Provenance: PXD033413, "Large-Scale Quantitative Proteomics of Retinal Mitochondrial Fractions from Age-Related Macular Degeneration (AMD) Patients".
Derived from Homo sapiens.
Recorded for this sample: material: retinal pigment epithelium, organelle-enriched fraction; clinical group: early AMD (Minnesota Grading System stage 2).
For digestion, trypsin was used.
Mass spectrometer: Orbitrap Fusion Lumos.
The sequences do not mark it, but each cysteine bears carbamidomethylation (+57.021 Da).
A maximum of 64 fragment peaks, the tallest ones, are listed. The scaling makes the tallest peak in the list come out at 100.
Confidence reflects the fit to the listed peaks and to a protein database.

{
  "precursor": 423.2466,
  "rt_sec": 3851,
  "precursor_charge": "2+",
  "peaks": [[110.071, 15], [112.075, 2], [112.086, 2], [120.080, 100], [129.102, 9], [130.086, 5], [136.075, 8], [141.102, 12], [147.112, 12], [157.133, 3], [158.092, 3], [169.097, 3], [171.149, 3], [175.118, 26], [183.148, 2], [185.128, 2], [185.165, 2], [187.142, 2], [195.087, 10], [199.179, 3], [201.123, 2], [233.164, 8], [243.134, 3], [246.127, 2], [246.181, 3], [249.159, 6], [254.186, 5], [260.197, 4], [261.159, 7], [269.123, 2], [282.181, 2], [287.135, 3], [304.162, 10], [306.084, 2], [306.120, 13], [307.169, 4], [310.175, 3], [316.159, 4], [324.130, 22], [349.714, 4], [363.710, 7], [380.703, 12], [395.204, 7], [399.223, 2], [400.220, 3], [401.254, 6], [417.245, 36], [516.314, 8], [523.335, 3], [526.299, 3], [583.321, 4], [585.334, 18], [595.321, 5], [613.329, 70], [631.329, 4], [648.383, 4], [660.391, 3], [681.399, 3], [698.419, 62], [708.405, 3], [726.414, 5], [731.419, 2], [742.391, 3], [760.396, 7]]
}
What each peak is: 112.086 [immonium R-NH3], 120.080 [immonium F], 141.102 [int(S[Dehydrated]V-CO)], 158.092 [y1-NH3], 169.097 [int(S[Dehydrated]V)], 175.118 [y1], 233.164 [a2], 243.134 [int(LE)], 261.159 [b2], 282.181 [int(LS[Dehydrated]V)], 287.135 [y2-NH3], 304.162 [y2], 349.714 [y6++], 400.220 [y3-NH3], 417.245 [y3], 516.314 [y4], 585.334 [y5], 681.399 [y6-NH3], 698.419 [y6]
Call: FLS[Dehydrated]VLER
Confidence in the match: high, 90%
Lower-ranked matches: none close
Modifications: dehydration on S3
Theoretical neutral mass: 844.4807 Da
Precursor error: -2.4 ppm
Species: Homo sapiens
Stretches of unproven order: none